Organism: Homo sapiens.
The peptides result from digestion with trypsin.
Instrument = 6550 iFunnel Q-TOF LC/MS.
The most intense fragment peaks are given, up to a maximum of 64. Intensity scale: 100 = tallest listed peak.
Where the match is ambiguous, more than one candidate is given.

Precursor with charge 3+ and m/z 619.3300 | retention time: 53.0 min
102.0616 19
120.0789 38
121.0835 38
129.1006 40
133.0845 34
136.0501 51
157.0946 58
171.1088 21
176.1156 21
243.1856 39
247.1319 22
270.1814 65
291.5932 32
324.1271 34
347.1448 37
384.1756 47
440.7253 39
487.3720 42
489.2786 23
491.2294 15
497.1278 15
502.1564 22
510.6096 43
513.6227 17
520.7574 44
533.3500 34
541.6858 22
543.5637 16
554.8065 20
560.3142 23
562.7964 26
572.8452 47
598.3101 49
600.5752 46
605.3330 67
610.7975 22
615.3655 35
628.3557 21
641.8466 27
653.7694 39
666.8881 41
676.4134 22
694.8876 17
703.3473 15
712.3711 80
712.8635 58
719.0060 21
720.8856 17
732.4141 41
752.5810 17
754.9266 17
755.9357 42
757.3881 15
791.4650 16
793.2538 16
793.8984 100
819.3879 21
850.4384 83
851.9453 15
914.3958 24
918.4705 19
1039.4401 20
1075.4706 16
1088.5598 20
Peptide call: [Carbamyl]-LLYDLADQLHAAVGASR (80%)
Observed mass: 1854.968 Da
Peak identities:
102.0616 19 unknown
120.0789 38 unknown
121.0835 38 unknown
129.1006 40 a1
133.0845 34 unknown
136.0501 51 unknown
157.0946 58 b1
171.1088 21 unknown
176.1156 21 unknown
243.1856 39 unknown
247.1319 22 unknown
270.1814 65 b2
291.5932 32 unknown
324.1271 34 unknown
347.1448 37 unknown
384.1756 47 unknown
440.7253 39 unknown
487.3720 42 unknown
489.2786 23 y5
491.2294 15 unknown
497.1278 15 unknown
502.1564 22 unknown
510.6096 43 unknown
513.6227 17 unknown
520.7574 44 unknown
533.3500 34 unknown
541.6858 22 unknown
543.5637 16 unknown
554.8065 20 unknown
560.3142 23 y6
562.7964 26 y11(2+)
572.8452 47 unknown
598.3101 49 y12(2+)
600.5752 46 unknown
605.3330 67 unknown
610.7975 22 unknown
615.3655 35 unknown
628.3557 21 unknown
641.8466 27 unknown
653.7694 39 unknown
666.8881 41 unknown
676.4134 22 unknown
694.8876 17 unknown
703.3473 15 unknown
712.3711 80 y14(2+)
712.8635 58 unknown
719.0060 21 unknown
720.8856 17 unknown
732.4141 41 unknown
752.5810 17 unknown
754.9266 17 unknown
755.9357 42 unknown
757.3881 15 unknown
791.4650 16 unknown
793.2538 16 unknown
793.8984 100 y15(2+)
819.3879 21 unknown
850.4384 83 y16(2+)
851.9453 15 unknown
914.3958 24 unknown
918.4705 19 unknown
1039.4401 20 unknown
1075.4706 16 unknown
1088.5598 20 b9